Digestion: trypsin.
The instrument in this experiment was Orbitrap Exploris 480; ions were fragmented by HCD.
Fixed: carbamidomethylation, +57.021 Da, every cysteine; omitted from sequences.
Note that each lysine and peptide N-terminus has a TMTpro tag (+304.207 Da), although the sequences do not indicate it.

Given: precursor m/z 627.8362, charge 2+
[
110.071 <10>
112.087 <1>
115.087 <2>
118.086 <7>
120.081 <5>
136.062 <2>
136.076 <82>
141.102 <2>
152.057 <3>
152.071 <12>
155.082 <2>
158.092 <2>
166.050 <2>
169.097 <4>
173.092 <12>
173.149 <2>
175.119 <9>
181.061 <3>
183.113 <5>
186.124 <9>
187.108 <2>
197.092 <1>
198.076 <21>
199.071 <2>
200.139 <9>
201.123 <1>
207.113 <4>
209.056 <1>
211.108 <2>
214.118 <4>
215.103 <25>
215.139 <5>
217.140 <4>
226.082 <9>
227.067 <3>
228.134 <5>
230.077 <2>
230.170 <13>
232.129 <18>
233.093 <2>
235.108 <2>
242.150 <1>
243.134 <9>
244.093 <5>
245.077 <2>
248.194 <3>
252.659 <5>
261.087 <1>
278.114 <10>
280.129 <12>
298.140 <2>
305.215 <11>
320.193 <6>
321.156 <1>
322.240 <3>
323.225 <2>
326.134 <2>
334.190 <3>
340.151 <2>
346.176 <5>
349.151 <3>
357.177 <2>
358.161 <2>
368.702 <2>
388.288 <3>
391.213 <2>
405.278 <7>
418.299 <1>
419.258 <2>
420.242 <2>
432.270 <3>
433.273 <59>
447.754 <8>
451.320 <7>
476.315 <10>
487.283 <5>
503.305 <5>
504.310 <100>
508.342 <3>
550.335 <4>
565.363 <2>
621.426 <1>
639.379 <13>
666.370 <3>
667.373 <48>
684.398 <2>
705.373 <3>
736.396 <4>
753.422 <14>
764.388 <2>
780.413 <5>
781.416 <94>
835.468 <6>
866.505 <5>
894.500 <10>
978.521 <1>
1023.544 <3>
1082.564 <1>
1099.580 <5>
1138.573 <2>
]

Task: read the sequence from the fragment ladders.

The neutral mass is 1253.658 Da for the 2+ precursor at m/z 627.8362.

For the b series, read from the N-terminus and start from a proton (1.007):
b1 433.273: +432.266 = Q with the terminal +304.21
b2 504.310: +71.037 = A
b3 667.373: +163.063 = Y
b4 781.416: +114.043 = N
b5 894.500: +113.084 = L/I
b6 1023.544: +129.044 = E
The last b ion falls 213.11 short of MH+ minus water, which corresponds to a gap that may be G + R, or N + V (this step gives no order)

Reading, N- to C-terminus: QAYNLE(213.11 Da) (unresolved stretches are given as masses). Leu and Ile weigh the same, so both are written L.

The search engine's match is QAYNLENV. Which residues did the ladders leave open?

- NV: calculated 213.111, observed 213.11
The whole peptide comes to 1253.658 Da, against 1253.658 measured.

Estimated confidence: confident, 99%
Ion assignments: 118.086 = y1 | 232.129 = y2 | 433.273 = b1 | 504.310 = b2 | 667.373 = b3 | 781.416 = b4 | 894.500 = b5 | 1023.544 = b6 | 214.118 = y2-H2O | 215.103 = y2-NH3 | 487.283 = b2-NH3 | 764.388 = b4-NH3 | 405.278 = a1 | 476.315 = a2 | 639.379 = a3 | 753.422 = a4 | 866.505 = a5 | 200.139 = internal-NL-CO | 207.113 = internal-AY-CO | 215.139 = internal-LE-CO | 226.082 = internal-EN-H2O | 228.134 = internal-NL | 235.108 = internal-AY | 243.134 = internal-LE | 244.093 = internal-EN | 278.114 = internal-YN | 349.151 = internal-AYN | 357.177 = internal-NLE | 136.076 = immonium Y | 305.215 = intact tag